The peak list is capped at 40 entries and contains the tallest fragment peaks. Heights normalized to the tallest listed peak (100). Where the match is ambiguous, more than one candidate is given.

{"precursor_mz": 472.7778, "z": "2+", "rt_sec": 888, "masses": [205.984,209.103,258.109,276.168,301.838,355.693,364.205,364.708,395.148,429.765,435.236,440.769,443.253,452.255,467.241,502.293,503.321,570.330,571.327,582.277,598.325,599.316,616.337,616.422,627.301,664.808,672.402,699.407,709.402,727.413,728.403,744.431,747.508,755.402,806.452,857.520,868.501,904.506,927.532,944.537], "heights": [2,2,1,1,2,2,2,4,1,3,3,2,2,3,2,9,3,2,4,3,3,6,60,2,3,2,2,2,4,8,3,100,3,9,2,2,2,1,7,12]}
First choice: SIKNEVVR (confidence 98%)
Modified residues: none
Chemical formula: C40H73N13O13
Precursor error: -4.3 ppm
Explained intensity: 67%
Protein match: Collagen alpha-5(VI) chain (COL6A5, A8TX70)
Position in protein: 607-614
Precursor neutral mass: 943.541 Da
Stretches of unproven order: E5-R8
Assigned peaks: 502.29 (y4) | 616.34 (y5) | 744.43 (y6) | 857.52 (y7) | 443.25 (b4) | 598.33 (y5-H2O) | 599.32 (y5-NH3) | 727.41 (y6-NH3) | 364.21 (y6-NH3(2+))

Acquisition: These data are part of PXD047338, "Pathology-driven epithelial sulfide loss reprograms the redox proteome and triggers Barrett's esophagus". The sample comes from Homo sapiens. Sample conditions: material: esophageal biopsy. Proteins were proteolysed with trypsin. The mass spectrometer used for acquisition was timsTOF Pro 2.